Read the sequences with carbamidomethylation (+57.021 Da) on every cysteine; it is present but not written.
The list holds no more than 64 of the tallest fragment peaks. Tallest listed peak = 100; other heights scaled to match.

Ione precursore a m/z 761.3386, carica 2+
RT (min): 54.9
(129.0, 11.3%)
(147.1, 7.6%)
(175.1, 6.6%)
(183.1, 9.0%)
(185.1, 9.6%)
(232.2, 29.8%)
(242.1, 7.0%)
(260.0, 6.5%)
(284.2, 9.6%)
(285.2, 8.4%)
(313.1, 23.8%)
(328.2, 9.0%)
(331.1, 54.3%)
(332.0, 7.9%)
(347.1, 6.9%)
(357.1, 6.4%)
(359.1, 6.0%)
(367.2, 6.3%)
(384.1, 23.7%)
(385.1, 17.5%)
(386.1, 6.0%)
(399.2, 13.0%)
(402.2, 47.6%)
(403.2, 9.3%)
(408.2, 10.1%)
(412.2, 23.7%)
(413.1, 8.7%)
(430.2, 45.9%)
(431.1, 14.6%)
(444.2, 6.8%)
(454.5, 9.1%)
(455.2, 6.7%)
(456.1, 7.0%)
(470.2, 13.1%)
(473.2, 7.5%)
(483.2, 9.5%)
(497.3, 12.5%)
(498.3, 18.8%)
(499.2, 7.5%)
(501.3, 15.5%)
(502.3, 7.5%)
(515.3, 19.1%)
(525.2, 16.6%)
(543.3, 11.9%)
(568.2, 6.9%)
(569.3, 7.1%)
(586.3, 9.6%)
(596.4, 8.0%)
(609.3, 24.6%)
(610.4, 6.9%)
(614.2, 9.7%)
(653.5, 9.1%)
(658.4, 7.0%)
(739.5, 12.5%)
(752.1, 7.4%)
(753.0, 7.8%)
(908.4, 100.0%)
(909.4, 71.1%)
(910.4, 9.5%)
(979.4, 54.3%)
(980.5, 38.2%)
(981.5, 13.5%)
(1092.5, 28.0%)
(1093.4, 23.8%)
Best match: AGSDVIAPSDMMDGR
Confidence: 99%
Lower-ranked matches: none
Theoretical neutral mass: 1520.6599 Da
Share of listed intensity explained: 64%
Observed mass: 1520.663 Da
Order not shown by the fragments: A1-G2, S3-D4, P8-D10
Labelled peaks:
b2+ 129.0
y1+ 175.1
y2+ 232.2
b4-H2O+ 313.1
b4+ 331.1
y3+ 347.1
a5+ 402.2
b5-H2O+ 412.2
b5-H2O+ iso1 413.1
b5+ 430.2
b5+ iso1 431.1
a6+ 515.3
b6-H2O+ 525.2
b6+ 543.3
a7+ 586.3
y11++ or b7-H2O+ 596.4
y5+ 609.3
y5+ iso1 610.4
y8+ 908.4
y8+ iso1 909.4
y9+ 979.4
y9+ iso1 980.5
y10+ 1092.5
y10+ iso1 1093.4

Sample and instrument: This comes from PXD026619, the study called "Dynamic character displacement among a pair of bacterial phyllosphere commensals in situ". Species listed for the study: Rhizobium sp. Leaf68 and Sphingomonas sp. Leaf257. Cell pellets lysed in urea with sonication, reduced, alkylated, trypsin digested, C18 desalted; analysed by nanoUPLC on Orbitrap Fusion Tribrid, 3% ACN/0.1% FA resolubilization. Proteolytic enzyme: trypsin. Fragment spectra were generated by HCD and measured on Orbitrap Fusion. Fragment masses are of low resolution, good to about 0.5 m/z.